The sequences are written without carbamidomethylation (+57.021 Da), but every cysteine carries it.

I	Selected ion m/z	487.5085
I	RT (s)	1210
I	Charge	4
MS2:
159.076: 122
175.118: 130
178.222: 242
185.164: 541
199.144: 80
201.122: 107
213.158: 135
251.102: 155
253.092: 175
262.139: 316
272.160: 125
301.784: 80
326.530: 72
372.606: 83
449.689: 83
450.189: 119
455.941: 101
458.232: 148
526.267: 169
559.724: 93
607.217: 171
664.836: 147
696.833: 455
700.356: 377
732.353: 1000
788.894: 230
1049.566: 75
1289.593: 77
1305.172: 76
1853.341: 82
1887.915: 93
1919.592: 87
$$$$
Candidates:
- LVSAIAGGRPM(+15.99)YEKPADR (90%)
Modifications: oxidation on M11; Matched intensity: 60%; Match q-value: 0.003; Protein: Fatty acid synthase (MSMEI_4637, I7GCU8); Protein's organism: Mycolicibacterium smegmatis
What each peak is:
mz,ion
159.076,SA internal
175.118,y1
185.164,a2
213.158,b2
272.160,SAI internal
458.232,y4
526.267,y14³⁺
664.836,y12-CH4SO²⁺
696.833,y12²⁺
700.356,y13-CH4SO²⁺
732.353,y13²⁺
788.894,y14²⁺

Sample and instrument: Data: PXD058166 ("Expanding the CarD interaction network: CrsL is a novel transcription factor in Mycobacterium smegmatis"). Origin (species): Mycolicibacterium smegmatis. Recorded for this sample: material: cells; genotype: ApeB-FLAG; treatment: anhydrotetracycline induction; dose: 10 ng/mL anhydrotetracycline; time: exponential phase (6 h); medium: Middlebrook 7H9 with 0.2% glycerol and 0.05% Tween 80; extract: anti-FLAG immunoprecipitation eluate. Digestion was done with trypsin. Run on Orbitrap Fusion Lumos, fragmented with HCD.